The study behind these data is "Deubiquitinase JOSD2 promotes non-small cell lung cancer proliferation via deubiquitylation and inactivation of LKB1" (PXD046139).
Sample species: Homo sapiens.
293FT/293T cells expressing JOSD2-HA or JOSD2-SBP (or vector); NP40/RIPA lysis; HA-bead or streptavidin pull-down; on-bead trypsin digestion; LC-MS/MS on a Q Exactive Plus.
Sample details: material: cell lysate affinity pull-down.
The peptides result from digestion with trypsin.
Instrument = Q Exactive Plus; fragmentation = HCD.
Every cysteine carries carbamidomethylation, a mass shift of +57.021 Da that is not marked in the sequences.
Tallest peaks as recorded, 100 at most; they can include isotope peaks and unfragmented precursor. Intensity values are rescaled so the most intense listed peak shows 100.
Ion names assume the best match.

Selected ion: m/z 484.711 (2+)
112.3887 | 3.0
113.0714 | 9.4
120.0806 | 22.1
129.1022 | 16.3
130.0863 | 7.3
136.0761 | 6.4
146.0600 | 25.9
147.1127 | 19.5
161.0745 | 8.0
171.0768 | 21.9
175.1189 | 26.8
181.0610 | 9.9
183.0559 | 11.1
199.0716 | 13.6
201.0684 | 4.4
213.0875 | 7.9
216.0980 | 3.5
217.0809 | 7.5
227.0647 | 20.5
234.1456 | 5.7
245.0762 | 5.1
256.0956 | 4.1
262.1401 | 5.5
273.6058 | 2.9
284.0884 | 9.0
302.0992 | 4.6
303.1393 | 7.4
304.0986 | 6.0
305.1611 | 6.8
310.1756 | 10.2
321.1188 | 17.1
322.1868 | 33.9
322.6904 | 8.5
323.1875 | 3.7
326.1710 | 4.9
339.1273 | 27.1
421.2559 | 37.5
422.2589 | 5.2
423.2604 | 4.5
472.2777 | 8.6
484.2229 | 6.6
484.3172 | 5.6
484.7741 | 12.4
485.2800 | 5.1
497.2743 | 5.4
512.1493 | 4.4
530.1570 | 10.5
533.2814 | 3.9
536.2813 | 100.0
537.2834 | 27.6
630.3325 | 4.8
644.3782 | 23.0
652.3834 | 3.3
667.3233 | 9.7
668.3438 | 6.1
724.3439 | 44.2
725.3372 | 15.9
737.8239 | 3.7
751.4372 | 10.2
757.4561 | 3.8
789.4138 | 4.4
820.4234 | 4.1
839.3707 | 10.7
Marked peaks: 536.2813 -> y4; 724.3439 -> y6; 421.2559 -> y3; 322.1868 -> y2; 537.2834 -> y4 iso1; 175.1189 -> y1; 120.0806 -> imm. F; 227.0647 -> b2-H2O; 839.3707 -> y7; 530.1570 -> b5-H2O; 667.3233 -> y5; 284.0884 -> b3-H2O; 217.0809 -> a2; 305.1611 -> y2-NH3; 304.0986 -> int N[Deamidated]GM; 422.2589 -> y3 iso1; 245.0762 -> b2; 302.0992 -> b3; 323.1875 -> y2 iso1
Peptide matches:
- EN[Deamidated]GMDVFR, probability 99%
Modified residues: deamidation on N2; Calculated mass: 967.4069 Da; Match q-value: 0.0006; Taxon: Homo sapiens; Neutral mass: 967.407 Da